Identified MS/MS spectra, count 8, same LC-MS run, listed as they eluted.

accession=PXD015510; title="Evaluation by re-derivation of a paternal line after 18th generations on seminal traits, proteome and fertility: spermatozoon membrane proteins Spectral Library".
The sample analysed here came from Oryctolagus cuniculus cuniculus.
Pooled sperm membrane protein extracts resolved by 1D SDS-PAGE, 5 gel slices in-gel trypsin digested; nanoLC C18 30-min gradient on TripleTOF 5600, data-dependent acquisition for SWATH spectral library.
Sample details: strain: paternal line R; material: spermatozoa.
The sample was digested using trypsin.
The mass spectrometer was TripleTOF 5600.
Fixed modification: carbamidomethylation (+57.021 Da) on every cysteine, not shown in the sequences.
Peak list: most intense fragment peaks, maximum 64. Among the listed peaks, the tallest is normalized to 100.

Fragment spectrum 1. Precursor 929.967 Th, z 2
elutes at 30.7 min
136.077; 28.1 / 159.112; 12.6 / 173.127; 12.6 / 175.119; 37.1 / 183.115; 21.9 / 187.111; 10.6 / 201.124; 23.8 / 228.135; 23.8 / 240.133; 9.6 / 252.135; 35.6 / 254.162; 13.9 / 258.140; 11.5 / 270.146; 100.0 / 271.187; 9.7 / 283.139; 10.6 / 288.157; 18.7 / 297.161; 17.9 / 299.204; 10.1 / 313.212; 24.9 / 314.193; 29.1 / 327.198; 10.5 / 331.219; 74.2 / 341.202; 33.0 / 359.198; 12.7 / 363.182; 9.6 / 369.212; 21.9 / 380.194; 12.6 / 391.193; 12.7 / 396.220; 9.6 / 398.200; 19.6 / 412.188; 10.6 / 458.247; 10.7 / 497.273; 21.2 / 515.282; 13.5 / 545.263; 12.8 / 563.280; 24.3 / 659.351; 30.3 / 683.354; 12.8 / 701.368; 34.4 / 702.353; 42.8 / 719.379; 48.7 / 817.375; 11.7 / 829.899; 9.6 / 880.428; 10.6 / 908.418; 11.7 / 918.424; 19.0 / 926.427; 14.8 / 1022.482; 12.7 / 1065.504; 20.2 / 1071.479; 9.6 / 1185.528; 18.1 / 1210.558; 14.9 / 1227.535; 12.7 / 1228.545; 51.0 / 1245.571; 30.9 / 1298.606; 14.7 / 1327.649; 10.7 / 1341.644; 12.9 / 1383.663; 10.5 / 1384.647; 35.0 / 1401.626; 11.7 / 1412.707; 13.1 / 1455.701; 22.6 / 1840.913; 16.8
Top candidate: VTSVAGVYFTDSSVDRR, 99%
Modified residues: none
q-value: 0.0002
Order not shown by the fragments: V4-G6, Y8-D11, S12-D15
Identified fragments:
- 136.077: immonium Y
- 173.127: a2
- 175.119: y1
- 183.115: b2-H2O
- 201.124: b2
- 228.135: internal-VAG
- 270.146: b3-H2O
- 288.157: b3
- 313.212: y2-H2O
- 314.193: y2-NH3
- 331.219: y2
- 369.212: b4-H2O
- 412.188: internal-YFT
- 497.273: b6-H2O
- 515.282: b6
- 701.368: y6-H2O
- 702.353: y6-NH3
- 719.379: y6
- 817.375: y7-NH3
- 829.899: y15(2+)
- 880.428: y16(2+)
- 918.424: y8-NH3
- 1065.504: y9-NH3
- 1228.545: y10-NH3
- 1245.571: y10
- 1327.649: y11-NH3
- 1383.663: y12-H2O
- 1384.647: y12-NH3
- 1455.701: y13-NH3

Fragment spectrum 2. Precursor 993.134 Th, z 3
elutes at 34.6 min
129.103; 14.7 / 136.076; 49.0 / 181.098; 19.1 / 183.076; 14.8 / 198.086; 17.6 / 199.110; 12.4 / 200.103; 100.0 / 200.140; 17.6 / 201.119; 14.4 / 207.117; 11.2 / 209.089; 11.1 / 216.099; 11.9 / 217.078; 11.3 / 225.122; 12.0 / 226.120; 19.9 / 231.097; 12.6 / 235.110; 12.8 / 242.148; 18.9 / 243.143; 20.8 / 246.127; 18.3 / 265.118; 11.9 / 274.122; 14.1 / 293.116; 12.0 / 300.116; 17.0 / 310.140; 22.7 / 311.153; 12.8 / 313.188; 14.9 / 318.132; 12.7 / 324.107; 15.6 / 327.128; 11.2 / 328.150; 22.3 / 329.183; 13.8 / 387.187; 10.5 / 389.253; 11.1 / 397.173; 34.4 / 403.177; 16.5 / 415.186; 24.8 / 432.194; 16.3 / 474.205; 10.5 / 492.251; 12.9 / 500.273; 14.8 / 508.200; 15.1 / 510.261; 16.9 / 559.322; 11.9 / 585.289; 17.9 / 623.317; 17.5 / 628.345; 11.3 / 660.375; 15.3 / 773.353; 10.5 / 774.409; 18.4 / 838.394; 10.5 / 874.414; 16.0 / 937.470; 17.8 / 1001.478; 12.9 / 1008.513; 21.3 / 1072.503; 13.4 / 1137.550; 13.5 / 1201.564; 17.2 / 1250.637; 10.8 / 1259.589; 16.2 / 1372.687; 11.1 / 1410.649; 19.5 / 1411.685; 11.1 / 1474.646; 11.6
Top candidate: AQIQSEPTESLGVYCLEAYNTSM(+15.99)NKK, 90%
Modified residues: oxidation on M23
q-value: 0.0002
Order not shown by the fragments: A1-Q2, Q4-Y14, C15-L16, N20-T21, S22-M23, N24-K26
Identified fragments:
- 129.103: y1-H2O
- 136.076: immonium Y
- 183.076: b2-NH3
- 200.103: b2
- 310.140: internal-EPT-H2O
- 313.188: b3
- 328.150: internal-EPT
- 329.183: internal-IQS
- 387.187: internal-ESLG
- 389.253: y3
- 510.261: b5-H2O
- 559.322: y5-CH4SO
- 585.289: internal-PTESLG
- 623.317: y5
- 774.409: y7-CH4SO
- 838.394: y7
- 937.470: y8-CH4SO
- 1001.478: y8
- 1008.513: y9-CH4SO
- 1072.503: y9
- 1137.550: y10-CH4SO
- 1201.564: y10
- 1250.637: y11-CH4SO
- 1474.646: y12

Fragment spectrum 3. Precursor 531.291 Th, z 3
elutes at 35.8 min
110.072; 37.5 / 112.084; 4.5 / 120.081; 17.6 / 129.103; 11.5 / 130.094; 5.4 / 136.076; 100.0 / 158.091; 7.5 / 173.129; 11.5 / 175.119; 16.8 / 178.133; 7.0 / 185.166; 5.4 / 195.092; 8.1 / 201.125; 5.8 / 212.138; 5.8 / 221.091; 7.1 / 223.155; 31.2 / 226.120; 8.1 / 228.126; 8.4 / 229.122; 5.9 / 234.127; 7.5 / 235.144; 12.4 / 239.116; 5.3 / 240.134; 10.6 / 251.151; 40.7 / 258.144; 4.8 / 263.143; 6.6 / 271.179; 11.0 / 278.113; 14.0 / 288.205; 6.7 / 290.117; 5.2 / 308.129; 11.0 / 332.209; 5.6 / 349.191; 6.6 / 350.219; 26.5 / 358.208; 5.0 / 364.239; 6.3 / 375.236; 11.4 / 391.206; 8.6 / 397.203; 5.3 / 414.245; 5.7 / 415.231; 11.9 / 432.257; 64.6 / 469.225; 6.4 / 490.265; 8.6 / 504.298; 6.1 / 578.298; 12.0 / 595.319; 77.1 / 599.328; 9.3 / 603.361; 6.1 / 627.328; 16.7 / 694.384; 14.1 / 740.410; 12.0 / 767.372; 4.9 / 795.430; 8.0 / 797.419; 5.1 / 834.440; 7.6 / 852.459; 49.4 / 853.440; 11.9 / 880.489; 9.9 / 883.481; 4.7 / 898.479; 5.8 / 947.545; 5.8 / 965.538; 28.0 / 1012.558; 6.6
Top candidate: GGYVLHIGTVYGSLR, 99%
Modified residues: none
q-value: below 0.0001
Order not shown by the fragments: G1-Y3, V4-L5
Identified fragments:
- 110.072: immonium H
- 136.076: immonium Y
- 158.091: y1-NH3
- 173.129: internal-TV-CO
- 175.119: y1
- 201.125: internal-TV
- 221.091: internal-GY
- 223.155: internal-LH-CO
- 240.134: internal-GTV-H2O
- 251.151: internal-LH
- 258.144: internal-GTV
- 271.179: y2-NH3
- 278.113: b3
- 288.205: y2
- 350.219: internal-VLH
- 358.208: y3-NH3
- 375.236: y3
- 414.245: y4-H2O
- 415.231: y4-NH3
- 432.257: y4
- 490.265: b5
- 578.298: y5-NH3
- 595.319: y5
- 599.328: a6
- 627.328: b6
- 694.384: y6
- 740.410: b7
- 795.430: y7
- 797.419: b8
- 834.440: y8-H2O
- 852.459: y8
- 898.479: b9
- 947.545: y9-H2O
- 965.538: y9

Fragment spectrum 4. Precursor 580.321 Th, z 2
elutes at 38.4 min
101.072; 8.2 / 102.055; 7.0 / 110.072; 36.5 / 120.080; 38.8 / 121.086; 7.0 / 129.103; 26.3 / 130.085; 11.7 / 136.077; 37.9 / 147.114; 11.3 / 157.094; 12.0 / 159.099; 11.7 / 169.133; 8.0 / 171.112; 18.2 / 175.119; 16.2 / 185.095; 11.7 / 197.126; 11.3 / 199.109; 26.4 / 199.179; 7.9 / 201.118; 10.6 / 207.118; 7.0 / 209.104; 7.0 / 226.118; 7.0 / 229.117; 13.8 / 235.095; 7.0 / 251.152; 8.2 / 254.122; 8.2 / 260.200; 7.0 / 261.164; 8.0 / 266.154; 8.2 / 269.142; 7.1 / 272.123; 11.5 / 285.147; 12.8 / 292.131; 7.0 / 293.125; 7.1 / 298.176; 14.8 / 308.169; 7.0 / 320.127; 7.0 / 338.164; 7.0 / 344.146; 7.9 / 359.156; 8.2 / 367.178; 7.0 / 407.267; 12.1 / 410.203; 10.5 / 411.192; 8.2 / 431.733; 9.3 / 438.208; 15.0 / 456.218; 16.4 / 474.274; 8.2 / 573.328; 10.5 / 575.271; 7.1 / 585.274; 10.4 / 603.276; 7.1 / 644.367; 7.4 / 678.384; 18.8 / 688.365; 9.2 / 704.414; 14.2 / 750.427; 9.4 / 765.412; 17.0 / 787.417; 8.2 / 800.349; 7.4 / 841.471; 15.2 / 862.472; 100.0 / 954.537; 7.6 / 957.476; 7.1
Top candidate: TPVPSVGDFLK, 99%
Modified residues: none
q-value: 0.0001
Order not shown by the fragments: T1-P2, V6-D8
Identified fragments:
- 120.080: immonium F
- 129.103: y1-H2O
- 130.085: y1-NH3
- 147.114: y1
- 171.112: a2
- 199.109: b2
- 260.200: y2
- 272.123: internal-VGD
- 298.176: b3
- 320.127: internal-GDF
- 359.156: internal-SVGD
- 407.267: y3
- 431.733: y8(2+)
- 603.276: internal-PSVGDF
- 678.384: y6
- 765.412: y7
- 862.472: y8

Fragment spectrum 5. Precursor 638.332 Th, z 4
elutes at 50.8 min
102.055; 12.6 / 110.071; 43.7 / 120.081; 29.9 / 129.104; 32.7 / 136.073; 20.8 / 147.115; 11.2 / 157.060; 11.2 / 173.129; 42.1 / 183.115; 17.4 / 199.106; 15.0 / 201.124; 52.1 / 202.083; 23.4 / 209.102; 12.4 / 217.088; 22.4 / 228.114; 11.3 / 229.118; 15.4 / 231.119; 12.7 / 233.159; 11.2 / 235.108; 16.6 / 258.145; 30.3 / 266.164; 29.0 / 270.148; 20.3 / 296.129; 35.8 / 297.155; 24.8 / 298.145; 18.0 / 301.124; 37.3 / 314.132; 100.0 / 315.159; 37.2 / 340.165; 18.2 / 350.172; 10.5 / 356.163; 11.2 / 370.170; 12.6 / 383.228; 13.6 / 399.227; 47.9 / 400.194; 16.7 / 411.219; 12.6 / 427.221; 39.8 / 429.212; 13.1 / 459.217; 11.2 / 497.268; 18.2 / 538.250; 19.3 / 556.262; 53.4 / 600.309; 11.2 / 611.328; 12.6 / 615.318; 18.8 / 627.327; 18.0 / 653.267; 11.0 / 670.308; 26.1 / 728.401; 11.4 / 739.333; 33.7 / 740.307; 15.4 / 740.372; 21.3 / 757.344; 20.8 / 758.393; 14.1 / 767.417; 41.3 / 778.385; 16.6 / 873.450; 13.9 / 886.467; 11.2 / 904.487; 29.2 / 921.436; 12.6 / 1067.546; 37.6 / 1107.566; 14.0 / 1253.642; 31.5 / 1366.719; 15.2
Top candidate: PTDLENSLNSIISVYHKYSLEK, 99%
Modified residues: none
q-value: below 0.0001
Order not shown by the fragments: P1-T2, L8-I11, S13-V14, K17-E21
Identified fragments:
- 102.055: immonium E
- 110.071: immonium H
- 136.073: immonium Y
- 147.115: y1
- 173.129: internal-SL-CO
- 199.106: b2
- 201.124: internal-SL
- 202.083: internal-NS
- 229.118: internal-DL
- 258.145: y2-H2O
- 296.129: b3-H2O
- 314.132: b3
- 350.172: internal-SVY
- 400.194: internal-VYH
- 427.221: b4
- 538.250: b5-H2O
- 556.262: b5
- 627.327: y10(2+)
- 653.267: b6-NH3
- 670.308: b6
- 739.333: b7-H2O
- 740.307: b7-NH3
- 757.344: b7
- 767.417: y6
- 886.467: y7-H2O
- 904.487: y7
- 1067.546: y8
- 1253.642: y10
- 1366.719: y11

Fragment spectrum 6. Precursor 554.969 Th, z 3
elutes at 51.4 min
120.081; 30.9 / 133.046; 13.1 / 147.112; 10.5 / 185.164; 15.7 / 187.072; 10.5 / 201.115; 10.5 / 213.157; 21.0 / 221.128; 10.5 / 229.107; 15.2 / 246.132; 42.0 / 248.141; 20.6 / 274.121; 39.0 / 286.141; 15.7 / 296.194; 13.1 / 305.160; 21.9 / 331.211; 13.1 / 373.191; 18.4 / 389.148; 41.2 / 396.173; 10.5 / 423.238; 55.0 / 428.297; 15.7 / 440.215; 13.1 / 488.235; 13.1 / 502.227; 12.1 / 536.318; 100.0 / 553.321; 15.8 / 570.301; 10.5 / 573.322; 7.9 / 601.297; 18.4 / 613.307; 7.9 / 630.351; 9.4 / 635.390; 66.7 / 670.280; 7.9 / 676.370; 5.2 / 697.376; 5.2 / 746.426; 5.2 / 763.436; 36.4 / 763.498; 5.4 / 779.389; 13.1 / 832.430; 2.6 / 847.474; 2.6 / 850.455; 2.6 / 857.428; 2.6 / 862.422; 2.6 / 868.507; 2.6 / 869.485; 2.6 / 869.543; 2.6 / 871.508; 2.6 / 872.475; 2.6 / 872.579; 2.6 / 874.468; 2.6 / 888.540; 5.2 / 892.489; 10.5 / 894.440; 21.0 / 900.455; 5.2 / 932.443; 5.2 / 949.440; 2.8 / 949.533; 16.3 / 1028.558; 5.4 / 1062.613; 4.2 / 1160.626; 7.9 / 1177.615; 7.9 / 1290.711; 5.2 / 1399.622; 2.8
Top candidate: VLCLDLGEQVLTFR, 99%
Modified residues: only the fixed ones
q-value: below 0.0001
Order not shown by the fragments: V1-L2, L6-G7, T12-R14
Identified fragments:
- 120.081: immonium F
- 185.164: a2
- 187.072: internal-GE
- 213.157: b2
- 274.121: internal-LC
- 286.141: internal-DLG
- 305.160: y2-NH3
- 373.191: b3
- 389.148: internal-CLD
- 423.238: y3
- 536.318: y4
- 601.297: b5
- 635.390: y5
- 746.426: y6-NH3
- 763.436: y6
- 874.468: y7-H2O
- 892.489: y7
- 900.455: b8
- 1062.613: y9
- 1177.615: y10
- 1290.711: y11

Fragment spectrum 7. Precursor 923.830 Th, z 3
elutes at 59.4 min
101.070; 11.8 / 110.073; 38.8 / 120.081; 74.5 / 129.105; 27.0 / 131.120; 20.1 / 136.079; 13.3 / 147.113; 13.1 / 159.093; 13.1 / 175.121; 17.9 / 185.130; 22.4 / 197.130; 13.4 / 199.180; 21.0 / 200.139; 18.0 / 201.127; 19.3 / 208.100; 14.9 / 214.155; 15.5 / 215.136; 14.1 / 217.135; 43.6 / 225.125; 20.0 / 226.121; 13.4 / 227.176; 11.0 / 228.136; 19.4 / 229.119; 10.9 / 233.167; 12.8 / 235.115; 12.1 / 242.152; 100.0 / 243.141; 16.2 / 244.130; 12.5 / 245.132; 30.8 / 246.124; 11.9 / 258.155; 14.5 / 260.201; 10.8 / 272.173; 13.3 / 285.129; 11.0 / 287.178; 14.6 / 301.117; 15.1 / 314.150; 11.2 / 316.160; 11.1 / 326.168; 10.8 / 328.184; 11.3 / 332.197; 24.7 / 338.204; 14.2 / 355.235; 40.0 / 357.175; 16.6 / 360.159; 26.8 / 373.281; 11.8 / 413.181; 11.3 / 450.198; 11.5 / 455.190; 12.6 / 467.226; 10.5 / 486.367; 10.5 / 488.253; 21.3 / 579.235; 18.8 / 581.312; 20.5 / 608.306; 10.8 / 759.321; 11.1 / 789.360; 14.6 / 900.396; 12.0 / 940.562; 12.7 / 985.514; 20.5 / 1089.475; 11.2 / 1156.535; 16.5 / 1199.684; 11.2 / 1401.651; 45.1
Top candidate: LQLLEPFDKWDGQDLEDLQILIK, 90%
Modified residues: none
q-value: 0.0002
Order not shown by the fragments: L1-Q2, L4-Q13, D14-Q19
Identified fragments:
- 101.070: immonium Q
- 120.081: immonium F
- 147.113: y1
- 159.093: immonium W
- 214.155: a2
- 225.125: b2-NH3
- 242.152: b2
- 260.201: y2
- 301.117: internal-DGQ
- 338.204: b3-NH3
- 355.235: b3
- 357.175: internal-QDL
- 360.159: internal-PFD
- 373.281: y3
- 486.367: y4
- 488.253: internal-PFDK
- 789.360: internal-PFDKWD
- 1199.684: y10

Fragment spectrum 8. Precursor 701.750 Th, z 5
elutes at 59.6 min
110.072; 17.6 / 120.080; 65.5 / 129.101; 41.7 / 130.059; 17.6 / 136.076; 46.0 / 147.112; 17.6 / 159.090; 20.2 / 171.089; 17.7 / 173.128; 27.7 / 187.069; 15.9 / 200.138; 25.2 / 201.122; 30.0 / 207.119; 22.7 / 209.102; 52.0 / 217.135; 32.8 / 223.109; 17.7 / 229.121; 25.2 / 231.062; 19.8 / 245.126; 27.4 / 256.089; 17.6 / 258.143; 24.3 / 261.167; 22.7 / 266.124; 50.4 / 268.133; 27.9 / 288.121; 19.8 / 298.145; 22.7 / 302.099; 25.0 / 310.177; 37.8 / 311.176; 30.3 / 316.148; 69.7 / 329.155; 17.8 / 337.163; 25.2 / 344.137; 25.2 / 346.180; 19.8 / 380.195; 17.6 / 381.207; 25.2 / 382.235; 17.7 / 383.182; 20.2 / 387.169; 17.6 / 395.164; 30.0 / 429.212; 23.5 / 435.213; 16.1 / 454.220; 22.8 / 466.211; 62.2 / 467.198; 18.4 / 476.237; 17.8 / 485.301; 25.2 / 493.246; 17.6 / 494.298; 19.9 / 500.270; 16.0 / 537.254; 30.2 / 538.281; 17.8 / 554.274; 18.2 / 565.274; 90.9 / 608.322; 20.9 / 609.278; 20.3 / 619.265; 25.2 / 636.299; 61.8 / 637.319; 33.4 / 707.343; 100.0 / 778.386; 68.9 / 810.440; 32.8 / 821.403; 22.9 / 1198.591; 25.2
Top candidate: AHGAEVAAALDDAVKNM(+15.99)DNLDSALSSLSDLLAYK, 90%
Modified residues: oxidation on M17
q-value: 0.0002
Order not shown by the fragments: A1-H2, L10-L30
Identified fragments:
- 110.072: immonium H
- 129.101: y1-H2O
- 136.076: immonium Y
- 147.112: y1
- 209.102: b2
- 266.124: b3
- 302.099: internal-DDA
- 310.177: y2
- 316.148: internal-LDS
- 337.163: b4
- 381.207: y3
- 466.211: b5
- 494.298: y4
- 565.274: b6
- 636.299: b7
- 637.319: b14-H2O(2+)
- 707.343: b8
- 778.386: b9